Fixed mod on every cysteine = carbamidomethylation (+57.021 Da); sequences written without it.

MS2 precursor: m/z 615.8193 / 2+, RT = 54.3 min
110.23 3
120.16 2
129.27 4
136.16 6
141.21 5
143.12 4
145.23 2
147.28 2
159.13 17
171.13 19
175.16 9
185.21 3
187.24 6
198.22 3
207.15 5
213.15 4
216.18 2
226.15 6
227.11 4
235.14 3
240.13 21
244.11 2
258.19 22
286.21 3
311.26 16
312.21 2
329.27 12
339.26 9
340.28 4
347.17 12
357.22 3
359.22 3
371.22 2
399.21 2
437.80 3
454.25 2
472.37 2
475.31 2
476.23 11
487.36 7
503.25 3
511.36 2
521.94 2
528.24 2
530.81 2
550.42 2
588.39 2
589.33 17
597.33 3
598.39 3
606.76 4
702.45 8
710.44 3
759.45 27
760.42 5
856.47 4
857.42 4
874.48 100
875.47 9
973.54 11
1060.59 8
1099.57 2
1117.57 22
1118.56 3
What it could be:
  IGSVN[Deamidated]GLLEGDR (98%)
Modified residues: deamidation on N5 | Molecular formula: C51H87N15O20 | Error: -0.9 ppm | Intensity explained: 72% | Bonds covered: 10 of 11 | Measured neutral mass: 1229.624 Da
Peaks accounted for: y8 (874.48), y7 (759.45), y11 (1117.57), b3 (258.19), b3-H2O (240.13), b2 (171.13), y5 (589.33), y3 (347.17), a4 (329.27), y9 (973.54), y4 (476.23), b4-H2O (339.26), y1 (175.16), y8 M+1 (875.47), y10 (1060.59), y6 (702.45), y9(2+) (487.36), y7 M+1 (760.42), y8-NH3 (857.42), a2 (143.12), y8(2+) (437.80), y11 M+1 (1118.56), b4 (357.22), b5 (472.37), y11-H2O (1099.57), b5-H2O (454.25), b6-H2O (511.36), y10(2+) (530.81)

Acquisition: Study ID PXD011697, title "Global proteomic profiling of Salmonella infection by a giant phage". Digestion: trypsin. Run on Orbitrap Fusion Lumos. Expect fragment mass errors of up to 0.5 m/z.